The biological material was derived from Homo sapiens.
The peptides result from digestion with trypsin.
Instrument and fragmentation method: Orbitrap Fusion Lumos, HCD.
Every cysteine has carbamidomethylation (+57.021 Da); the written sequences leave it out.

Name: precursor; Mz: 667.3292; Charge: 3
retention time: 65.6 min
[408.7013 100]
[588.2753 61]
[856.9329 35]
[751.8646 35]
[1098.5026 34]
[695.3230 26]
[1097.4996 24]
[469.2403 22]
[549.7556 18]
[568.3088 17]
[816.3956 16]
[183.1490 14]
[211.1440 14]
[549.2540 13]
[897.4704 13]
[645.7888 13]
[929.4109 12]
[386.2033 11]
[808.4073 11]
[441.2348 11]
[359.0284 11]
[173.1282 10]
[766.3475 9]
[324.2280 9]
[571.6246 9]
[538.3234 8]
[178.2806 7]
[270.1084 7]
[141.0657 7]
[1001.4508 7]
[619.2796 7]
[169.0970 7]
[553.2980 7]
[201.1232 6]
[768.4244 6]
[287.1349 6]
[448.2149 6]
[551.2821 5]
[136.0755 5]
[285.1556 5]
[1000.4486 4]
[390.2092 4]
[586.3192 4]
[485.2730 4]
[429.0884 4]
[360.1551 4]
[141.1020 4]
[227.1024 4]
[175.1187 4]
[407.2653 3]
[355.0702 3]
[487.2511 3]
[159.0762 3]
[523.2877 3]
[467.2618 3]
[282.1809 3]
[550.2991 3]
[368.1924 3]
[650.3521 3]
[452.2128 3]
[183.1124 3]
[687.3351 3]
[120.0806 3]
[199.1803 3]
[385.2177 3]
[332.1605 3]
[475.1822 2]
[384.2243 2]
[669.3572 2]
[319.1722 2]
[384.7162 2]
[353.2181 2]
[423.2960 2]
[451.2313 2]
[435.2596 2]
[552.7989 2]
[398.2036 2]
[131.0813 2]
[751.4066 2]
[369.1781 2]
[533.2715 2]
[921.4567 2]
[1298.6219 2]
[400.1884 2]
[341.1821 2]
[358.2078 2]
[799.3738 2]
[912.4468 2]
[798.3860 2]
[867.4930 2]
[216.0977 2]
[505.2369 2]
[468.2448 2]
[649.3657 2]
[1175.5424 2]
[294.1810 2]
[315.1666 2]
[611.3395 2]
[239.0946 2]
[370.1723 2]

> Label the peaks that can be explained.
y7++ (408.7013), y10++ (588.2753), y15++ (856.9329), y13++ (751.8646), y12++ (695.3230), y7 (816.3956), int PI-CO (183.1490), int PI (211.1440), y11++ (645.7888), y14++ (808.4073), int TEPI (441.2348), int PII (324.2280), y15+++ (571.6246), int PIIVD (538.3234), b3-H2O (270.1084), b2-H2O (141.0657), y4 (448.2149), int DPF (360.1551), int EP (227.1024), y1 (175.1187), b2 (159.0762), immonium F (120.0806), int DPFD (475.1822), y3 (319.1722), int PIIV (423.2960), a2 (131.0813), y16++ (921.4567), y7-NH3++ (400.1884), y7-NH3 (799.3738), y16-H2O++ (912.4468), y7-H2O (798.3860), y4-NH3++ (216.0977), y10 (1175.5424), b6 (611.3395)

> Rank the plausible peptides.
GTEPIIVDPFDPRDEGSR
P(correct): 0.99